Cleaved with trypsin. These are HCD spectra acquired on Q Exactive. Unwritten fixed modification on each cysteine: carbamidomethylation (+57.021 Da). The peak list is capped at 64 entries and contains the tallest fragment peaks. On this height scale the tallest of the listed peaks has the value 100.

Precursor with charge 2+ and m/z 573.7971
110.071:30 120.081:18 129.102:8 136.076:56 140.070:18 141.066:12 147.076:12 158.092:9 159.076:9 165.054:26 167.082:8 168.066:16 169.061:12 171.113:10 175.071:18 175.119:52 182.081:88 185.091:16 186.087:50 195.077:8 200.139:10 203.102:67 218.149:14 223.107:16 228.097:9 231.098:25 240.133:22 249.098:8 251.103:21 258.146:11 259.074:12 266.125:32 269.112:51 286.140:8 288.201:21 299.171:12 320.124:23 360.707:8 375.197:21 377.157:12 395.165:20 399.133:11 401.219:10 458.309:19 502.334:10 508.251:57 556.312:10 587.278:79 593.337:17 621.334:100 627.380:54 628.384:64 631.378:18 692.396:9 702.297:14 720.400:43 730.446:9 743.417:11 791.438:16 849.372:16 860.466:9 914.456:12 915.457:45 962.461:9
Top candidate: HQELIVASSY
How sure: secure
PTMs: none; Formula: C51H79N13O17; Precursor error: +6.9 ppm; Bond coverage: 8 of 9; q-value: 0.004; Precursor neutral mass: 1145.580 Da; Order taken from the database: H1-Q2
Peak labels:
110.07 immonium H
136.08 immonium Y
182.08 y1
240.13 internal VAS-18
249.10 b2-17
251.10 y2-18
258.15 internal VAS
266.13 b2
269.11 y2
360.71 b6^2+
377.16 b3-18
395.17 b3
508.25 b4
593.34 a5
621.33 b5
720.40 b6
791.44 b7
860.47 b8-18